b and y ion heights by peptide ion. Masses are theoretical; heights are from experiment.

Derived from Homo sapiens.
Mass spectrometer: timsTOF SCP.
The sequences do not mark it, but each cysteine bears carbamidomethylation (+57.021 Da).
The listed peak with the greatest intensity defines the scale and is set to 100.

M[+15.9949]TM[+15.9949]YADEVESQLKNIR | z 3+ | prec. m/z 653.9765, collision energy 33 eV
249.090 41% b2
288.203 70% y2
386.245 22% y6^2
396.126 12% b3
402.246 60% y3
429.761 76% y7^2
494.283 74% y8^2
530.341 100% y4
543.817 63% y9^2
559.189 85% b4
608.338 93% y10^2
643.425 76% y5
665.852 60% y11^2
701.370 73% y12^2
745.253 22% b6
771.484 46% y6
782.902 81% y13^2
856.420 99% y14^2
858.516 29% y7
987.558 45% y8
1086.627 35% y9

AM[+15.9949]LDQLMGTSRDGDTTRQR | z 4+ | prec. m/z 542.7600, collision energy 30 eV
303.178 32% y2
331.191 100% y5^2
332.164 16% b3
417.215 40% y7^2
447.191 36% b4
661.374 22% y5
675.329 35% y12^2
740.850 37% y13^2
797.392 28% y14^2
819.374 13% b7
861.421 5% y15^2
918.935 33% y16^2

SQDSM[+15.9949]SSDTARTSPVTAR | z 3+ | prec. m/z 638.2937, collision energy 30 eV
216.098 54% b2
331.125 44% b3
418.157 31% b4
479.775 33% y9^2
530.299 100% y10^2
543.325 41% y5
631.328 39% y12^2
674.844 44% y13^2
731.405 27% y7
748.362 54% y14^2
791.878 88% y15^2
849.392 45% y16^2

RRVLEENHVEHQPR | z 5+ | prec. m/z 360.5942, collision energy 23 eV
272.172 36% y2
327.706 64% b5^2
383.204 64% y6^2
392.227 68% b6^2
400.230 88% y3
449.249 85% b7^2
517.778 100% b8^2
537.289 74% y4

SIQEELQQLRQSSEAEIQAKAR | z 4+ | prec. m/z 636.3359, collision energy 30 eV
201.123 32% b2
246.156 12% y2
287.177 32% y5^2
329.182 62% b3
343.719 55% y6^2
374.251 59% y3
443.759 47% y8^2
445.288 44% y4
458.225 39% b4
508.280 46% y9^2
573.347 100% y5
587.267 7% b5
595.312 50% y11^2
613.330 30% b10^2
659.341 26% y12^2
686.431 58% y6
700.351 34% b6
737.392 37% y13^2
793.934 35% y14^2
815.473 52% y7
828.410 58% b7
828.913 39% b14^2
857.963 40% y15^2
886.510 37% y8
921.993 32% y16^2
1043.056 14% y18^2
1069.552 24% b9

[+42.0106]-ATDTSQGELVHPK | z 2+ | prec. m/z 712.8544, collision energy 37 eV
215.103 31% b2
244.166 100% y2
330.130 58% b3
381.224 94% y3
431.177 66% b4
480.293 27% y4
518.209 26% b5
593.377 62% y5
646.268 15% b6
703.289 18% b7
722.420 35% y6
779.441 84% y7
832.332 30% b8
907.500 30% y8
945.416 15% b9
994.532 26% y9
1044.484 9% b10
1095.579 22% y10
1181.543 10% b11
1210.606 18% y11

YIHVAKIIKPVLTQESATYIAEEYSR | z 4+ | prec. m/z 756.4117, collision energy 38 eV
262.151 63% y2
342.153 45% y5^2
413.253 32% b7^2
414.214 62% b3
425.214 47% y3
434.214 47% y7^2
513.282 9% b4
515.746 62% y8^2
533.842 81% b9^2
554.257 86% y4
584.319 74% b5
631.903 21% b11^2
683.299 67% y5
712.414 44% b6
754.337 100% y6
802.998 35% b14^2
824.378 69% y14^2
825.498 10% b7
867.421 57% y7
867.519 28% b15^2
911.035 64% b16^2
938.582 9% b8
946.554 26% b17^2
997.078 9% b18^2
1030.484 42% y8
1131.532 47% y9

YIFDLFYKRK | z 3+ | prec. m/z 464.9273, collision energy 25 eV
427.766 100% y6^2
431.309 38% y3
485.279 52% y7^2
558.814 59% y8^2
615.356 66% y9^2
741.441 65% y5

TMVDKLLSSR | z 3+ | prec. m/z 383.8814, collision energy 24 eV
262.151 61% y2
349.183 42% y3
352.227 50% y6^2
409.740 92% y7^2
462.267 100% y4
575.351 77% y5
703.446 16% y6
818.473 44% y7

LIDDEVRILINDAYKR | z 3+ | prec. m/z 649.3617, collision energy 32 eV
227.175 4% b2
269.161 5% y4^2
303.214 12% y2
342.202 11% b3
383.696 12% y6^2
421.224 8% b7^2
440.238 10% y7^2
457.229 8% b4
466.277 9% y3
477.766 15% b8^2
496.780 11% y8^2
534.308 14% b9^2
537.314 30% y4
553.322 8% y9^2
586.272 11% b5
631.372 7% y10^2
652.341 31% y5
680.907 30% y11^2
705.385 10% b12^2
745.428 22% y12^2
766.384 26% y6
802.941 32% y13^2
822.436 6% b14^2
841.441 15% b7
860.455 100% y14^2
879.468 14% y7
916.997 56% y15^2
954.525 8% b8
992.552 7% y8
1067.609 7% b9
1105.636 8% y9